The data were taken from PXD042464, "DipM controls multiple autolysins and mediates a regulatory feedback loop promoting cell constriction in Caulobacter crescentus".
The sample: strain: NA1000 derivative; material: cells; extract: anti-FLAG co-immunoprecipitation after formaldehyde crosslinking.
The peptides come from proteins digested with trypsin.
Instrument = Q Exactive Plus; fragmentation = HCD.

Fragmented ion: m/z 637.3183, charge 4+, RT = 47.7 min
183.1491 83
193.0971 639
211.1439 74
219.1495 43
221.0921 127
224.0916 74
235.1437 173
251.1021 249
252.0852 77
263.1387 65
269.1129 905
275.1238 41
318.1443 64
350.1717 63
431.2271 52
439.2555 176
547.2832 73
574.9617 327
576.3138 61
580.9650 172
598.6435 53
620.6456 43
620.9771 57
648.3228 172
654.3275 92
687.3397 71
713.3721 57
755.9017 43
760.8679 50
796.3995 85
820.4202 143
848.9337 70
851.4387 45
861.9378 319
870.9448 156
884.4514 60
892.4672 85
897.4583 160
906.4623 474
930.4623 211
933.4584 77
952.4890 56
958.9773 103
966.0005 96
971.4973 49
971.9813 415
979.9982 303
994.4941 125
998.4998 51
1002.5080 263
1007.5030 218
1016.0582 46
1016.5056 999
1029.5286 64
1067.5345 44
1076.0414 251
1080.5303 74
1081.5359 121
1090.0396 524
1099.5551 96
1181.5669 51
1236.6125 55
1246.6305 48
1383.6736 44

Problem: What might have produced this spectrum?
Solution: GYPLLDHHFTPRPGAAETAFVYS
Reliability: firm, 99%

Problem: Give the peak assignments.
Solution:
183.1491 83 int PL-CO
193.0971 639 a2
211.1439 74 int PL
219.1495 43 unassigned
221.0921 127 b2
224.0916 74 unassigned
235.1437 173 int VY-CO
251.1021 249 y2-H2O
252.0852 77 unassigned
263.1387 65 int VY
269.1129 905 y2
275.1238 41 int HH
318.1443 64 b3
350.1717 63 y3-H2O
431.2271 52 b4
439.2555 176 int PLLD
547.2832 73 unassigned
574.9617 327 unassigned
576.3138 61 int PLLDH
580.9650 172 unassigned
598.6435 53 unassigned
620.6456 43 b17^3+
620.9771 57 b17^3+ isotope
648.3228 172 unassigned
654.3275 92 b18^3+
687.3397 71 y6
713.3721 57 int PLLDHH
755.9017 43 unassigned
760.8679 50 unassigned
796.3995 85 b7
820.4202 143 unassigned
848.9337 70 unassigned
851.4387 45 unassigned
861.9378 319 unassigned
870.9448 156 unassigned
884.4514 60 unassigned
892.4672 85 unassigned
897.4583 160 unassigned
906.4623 474 unassigned
930.4623 211 b17^2+
933.4584 77 b8
952.4890 56 unassigned
958.9773 103 unassigned
966.0005 96 unassigned
971.4973 49 unassigned
971.9813 415 b18-H2O^2+
979.9982 303 unassigned
994.4941 125 unassigned
998.4998 51 unassigned
1002.5080 263 unassigned
1007.5030 218 b19-H2O^2+
1016.0582 46 unassigned
1016.5056 999 b19^2+
1029.5286 64 unassigned
1067.5345 44 unassigned
1076.0414 251 unassigned
1080.5303 74 b9
1081.5359 121 b20-NH3^2+
1090.0396 524 b20^2+
1099.5551 96 unassigned
1181.5669 51 b10
1236.6125 55 y22-NH3^2+
1246.6305 48 unassigned
1383.6736 44 unassigned

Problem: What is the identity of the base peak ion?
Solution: The m/z 1016.5056 peak is b19^2+, meaning the first 19 residues (GYPLLDHHFTPRPGAAETA), charge 2+.

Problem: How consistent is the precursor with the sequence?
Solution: Compared with the calculated m/z (637.3170), the error amounts to +2.0 ppm.